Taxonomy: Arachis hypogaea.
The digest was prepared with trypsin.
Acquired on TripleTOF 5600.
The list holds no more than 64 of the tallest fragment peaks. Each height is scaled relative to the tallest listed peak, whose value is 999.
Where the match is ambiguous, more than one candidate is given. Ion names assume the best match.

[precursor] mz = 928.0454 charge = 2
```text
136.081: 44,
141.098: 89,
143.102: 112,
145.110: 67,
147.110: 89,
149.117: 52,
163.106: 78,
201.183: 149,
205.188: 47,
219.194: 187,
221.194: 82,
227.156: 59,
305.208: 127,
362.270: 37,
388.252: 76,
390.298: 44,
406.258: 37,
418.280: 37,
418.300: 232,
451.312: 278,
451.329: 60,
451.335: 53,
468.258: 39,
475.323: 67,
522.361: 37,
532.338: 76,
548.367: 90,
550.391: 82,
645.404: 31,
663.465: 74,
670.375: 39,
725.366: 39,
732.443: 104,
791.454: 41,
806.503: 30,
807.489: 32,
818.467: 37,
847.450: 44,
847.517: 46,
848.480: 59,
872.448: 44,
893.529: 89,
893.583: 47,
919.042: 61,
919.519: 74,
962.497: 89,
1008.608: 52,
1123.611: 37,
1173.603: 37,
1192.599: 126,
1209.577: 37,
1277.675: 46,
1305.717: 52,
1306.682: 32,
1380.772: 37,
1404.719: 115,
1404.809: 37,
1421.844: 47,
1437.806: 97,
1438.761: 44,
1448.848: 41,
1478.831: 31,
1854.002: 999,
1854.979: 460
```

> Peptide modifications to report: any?
Yes, this peptide has an iTRAQ 8-plex tag on the N-terminus and an iTRAQ 8-plex tag on K12.

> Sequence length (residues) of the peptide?
12 residues in total.

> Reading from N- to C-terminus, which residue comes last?
K, lysine.

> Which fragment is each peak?
390.298 (a1) | 418.300 (b1) | 451.312 (y1) | 475.323 (b2) | 532.338 (b3) | 550.391 (y2) | 663.465 (y3) | 732.443 (b5) | 919.042 (p-H2O++) | 919.519 (p-NH3++) | 962.497 (b7) | 1008.608 (y6) | 1123.611 (y7) | 1192.599 (b9) | 1305.717 (y9-H2O) | 1306.682 (y9-NH3) | 1380.772 (y10)

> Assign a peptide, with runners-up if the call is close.
[iTRAQ8plex]-LGGTVDDTELVK[iTRAQ8plex] 99%

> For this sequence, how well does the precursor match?
The m/z should be 928.0353 in theory, so the error is +10.9 ppm.

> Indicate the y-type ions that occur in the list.
y1, y2, y3, y6, y7 and y10.

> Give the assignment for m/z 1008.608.
Assignment for m/z 1008.608: y6, i.e. the last 6 residues (DTELVK), charge 1+.